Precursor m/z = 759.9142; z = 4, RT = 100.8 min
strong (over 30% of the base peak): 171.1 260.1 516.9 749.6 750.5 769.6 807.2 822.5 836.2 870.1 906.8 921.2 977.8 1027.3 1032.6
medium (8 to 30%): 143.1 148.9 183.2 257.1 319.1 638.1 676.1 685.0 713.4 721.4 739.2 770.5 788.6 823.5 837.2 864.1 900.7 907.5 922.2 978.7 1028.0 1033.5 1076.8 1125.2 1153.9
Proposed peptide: VAMQTSLGPVVLDLDRTHAPITTANFLR
Certainty: confident, 99%
PTMs: none
Calculated monoisotopic mass: 3035.6226 Da
Intensity explained: 70%
Bonds covered: 14 of 27
Measured neutral mass: 3035.628 Da
Order taken from the database: V1-A2, M3-Q4, S6-L7, D13-L14, R16-A19, P20-I21, T23-R28
Fragment annotation:
721.4  y(6)
822.5  y(7)
1032.6  y(9)
516.9  y(9)^2
749.6  y(13)^2
807.2  y(14)^2
921.2  y(16)^2
977.8  y(17)^2
1027.3  y(18)^2
1076.8  y(19)^2
1125.2  y(20)^2
750.5  y(20)^3
1153.9  y(21)^2
769.6  y(21)^3
836.2  y(23)^3
870.1  y(24)^3
171.1  b(2)
788.6  b(8)
739.2  b(21)^3
143.1  a(2)
823.5  y(7) 13C
1033.5  y(9) 13C

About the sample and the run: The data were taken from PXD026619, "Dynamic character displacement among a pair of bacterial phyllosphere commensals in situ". Species in the dataset: Rhizobium sp. Leaf68 and Sphingomonas sp. Leaf257. Proteins were cut into peptides with trypsin. Instrument used: Orbitrap Fusion. Fragmentation used: HCD. Fragment tolerance: 0.5 m/z.